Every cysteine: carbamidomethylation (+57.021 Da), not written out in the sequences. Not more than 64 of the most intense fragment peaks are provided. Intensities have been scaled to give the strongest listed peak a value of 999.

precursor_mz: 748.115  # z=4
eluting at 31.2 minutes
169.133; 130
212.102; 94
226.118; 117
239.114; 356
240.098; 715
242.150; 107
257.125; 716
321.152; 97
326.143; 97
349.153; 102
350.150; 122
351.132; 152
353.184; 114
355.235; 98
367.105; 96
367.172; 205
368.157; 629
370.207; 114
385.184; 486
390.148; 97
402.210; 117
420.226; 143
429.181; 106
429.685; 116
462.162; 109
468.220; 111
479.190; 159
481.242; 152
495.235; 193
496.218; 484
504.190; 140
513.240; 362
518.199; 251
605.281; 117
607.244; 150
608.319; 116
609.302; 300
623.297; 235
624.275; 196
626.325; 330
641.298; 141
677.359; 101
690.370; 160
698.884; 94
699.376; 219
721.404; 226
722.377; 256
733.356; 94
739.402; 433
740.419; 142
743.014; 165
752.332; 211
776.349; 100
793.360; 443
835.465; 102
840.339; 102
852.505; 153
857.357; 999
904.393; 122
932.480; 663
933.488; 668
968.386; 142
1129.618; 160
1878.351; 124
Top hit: QQQQLLIQQQQQQQQQQPQQNHM(+15.99)S
Reliability: strong
PTMs: oxidation on M23
Molecular formula: C121H197N43O44S
Monoisotopic mass: 2988.4220 Da
Bonds covered: 9 of 23
Protein: Protein lin-7 homolog A (Lin7a, Q8JZS0)
Organism: Mus musculus
Measured neutral mass: 2988.431 Da
Order not fixed by the main ion series: P18-Q20, H22-S24
Annotated peaks:
y3 390.148
y4 504.190
y7 857.357
y7 2+ 429.181
b2 257.125
b3 385.184
b4 513.240
b5 626.325
b6 739.402
b7 852.505
y7-CH4SO 793.360
y7-NH3 840.339
y8-NH3 968.386
b2-H2O 239.114
b2-NH3 240.098
b3-H2O 367.172
b3-NH3 368.157
b4-H2O 495.235
b4-NH3 496.218
b5-H2O 608.319
b5-NH3 609.302
b6-H2O 721.404
b6-NH3 722.377
b7-NH3 835.465
internal QP 226.118
internal QL 242.150
internal QLL 355.235
internal QQL 370.207
internal PQQN 468.220
internal PQQNH 605.281
y7 2+ isotope 429.685

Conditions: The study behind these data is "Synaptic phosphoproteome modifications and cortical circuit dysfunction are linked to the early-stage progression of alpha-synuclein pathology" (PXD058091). Derived from Mus musculus. The sample: strain: C57; material: sensorimotor cortex homogenate; treatment: alpha-synuclein preformed fibrils; time: 3 months post-injection; extract: phosphopeptide enrichment (PolyMAC). Protein cleavage by trypsin. Recorded with HCD fragmentation (instrument: Orbitrap Fusion Lumos).